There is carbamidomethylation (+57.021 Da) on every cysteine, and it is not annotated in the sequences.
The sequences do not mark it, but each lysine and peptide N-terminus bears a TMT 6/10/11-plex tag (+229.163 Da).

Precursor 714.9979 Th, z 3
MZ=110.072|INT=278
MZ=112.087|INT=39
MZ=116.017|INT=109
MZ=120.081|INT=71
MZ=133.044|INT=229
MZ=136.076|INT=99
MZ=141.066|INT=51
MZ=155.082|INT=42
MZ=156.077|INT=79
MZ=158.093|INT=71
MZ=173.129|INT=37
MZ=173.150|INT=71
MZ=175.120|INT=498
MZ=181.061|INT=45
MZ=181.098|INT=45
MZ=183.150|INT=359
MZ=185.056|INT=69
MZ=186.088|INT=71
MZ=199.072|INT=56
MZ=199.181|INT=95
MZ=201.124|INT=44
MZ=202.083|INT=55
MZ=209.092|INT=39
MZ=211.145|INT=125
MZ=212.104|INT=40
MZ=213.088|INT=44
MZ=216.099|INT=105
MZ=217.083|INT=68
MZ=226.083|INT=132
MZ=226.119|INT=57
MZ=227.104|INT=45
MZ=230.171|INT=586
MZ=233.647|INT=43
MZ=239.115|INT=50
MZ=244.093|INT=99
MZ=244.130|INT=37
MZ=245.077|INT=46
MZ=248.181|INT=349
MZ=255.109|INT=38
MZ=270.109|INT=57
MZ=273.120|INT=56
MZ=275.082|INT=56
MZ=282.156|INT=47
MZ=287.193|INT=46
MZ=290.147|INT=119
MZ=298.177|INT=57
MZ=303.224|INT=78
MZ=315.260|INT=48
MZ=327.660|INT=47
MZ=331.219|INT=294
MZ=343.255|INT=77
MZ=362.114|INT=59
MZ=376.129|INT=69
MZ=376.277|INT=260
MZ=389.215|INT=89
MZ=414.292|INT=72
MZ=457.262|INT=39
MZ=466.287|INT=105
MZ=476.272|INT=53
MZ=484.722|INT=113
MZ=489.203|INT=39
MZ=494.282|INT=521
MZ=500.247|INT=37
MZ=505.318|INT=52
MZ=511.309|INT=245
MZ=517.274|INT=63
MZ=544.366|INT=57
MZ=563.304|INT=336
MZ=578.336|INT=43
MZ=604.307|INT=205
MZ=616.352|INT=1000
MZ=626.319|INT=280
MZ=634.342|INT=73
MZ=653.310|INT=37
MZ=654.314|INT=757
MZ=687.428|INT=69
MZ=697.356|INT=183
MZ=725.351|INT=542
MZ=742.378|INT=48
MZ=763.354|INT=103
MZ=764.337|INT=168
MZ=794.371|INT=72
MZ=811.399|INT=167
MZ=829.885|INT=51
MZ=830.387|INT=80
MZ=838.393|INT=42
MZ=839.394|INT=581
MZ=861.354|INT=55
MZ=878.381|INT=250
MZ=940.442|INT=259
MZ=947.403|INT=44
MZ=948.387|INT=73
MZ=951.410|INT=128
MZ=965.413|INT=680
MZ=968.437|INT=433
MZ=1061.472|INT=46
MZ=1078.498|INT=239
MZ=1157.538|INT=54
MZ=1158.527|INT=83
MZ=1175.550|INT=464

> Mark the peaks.
175.120 = y1, 290.147 = y2, 389.215 = y3, 517.274 = y4, 604.307 = y5, 764.337 = y6, 878.381 = y7, 965.413 = y8, 1078.498 = y9, 1175.550 = y10, 331.219 = b1, 494.282 = b2, 654.314 = b3, 725.351 = b4, 839.394 = b5, 968.437 = b6, 158.093 = y1-17, 273.120 = y2-17, 500.247 = y4-17, 861.354 = y7-17, 947.403 = y8-18, 948.387 = y8-17, 1061.472 = y9-17, 1157.538 = y10-18, 1158.527 = y10-17, 476.272 = b2-18, 951.410 = b6-17, 303.224 = a1, 466.287 = a2, 626.319 = a3, 697.356 = a4, 811.399 = a5, 940.442 = a6, 173.129 = int(LS-28), 183.150 = int(PL-28), 186.088 = int(AN), 201.124 = int(LS), 202.083 = int(SN), 209.092 = int(EP-18), 211.145 = int(PL), 216.099 = int(SQ), 226.083 = int(NE-18), 227.104 = int(EP), 244.093 = int(NE), 275.082 = int(NC), 298.177 = int(PLS), 362.114 = int(SNC), 376.129 = int(CSQ), 112.087 = imm. R-17, 133.044 = imm. C(cam), 136.076 = imm. Y, 230.171 = intact tag

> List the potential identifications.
{"TYCANEPLSNCSQVN[Deamidated]R": "firm"}

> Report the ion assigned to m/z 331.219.
You are looking at b1 at m/z 331.219, which corresponds to the first residue (T), charge 1+.

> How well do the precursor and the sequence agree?
The computed m/z is 714.9964; the error is therefore +2.1 ppm.

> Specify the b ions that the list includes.
b1, b2, b3, b4, b5 and b6.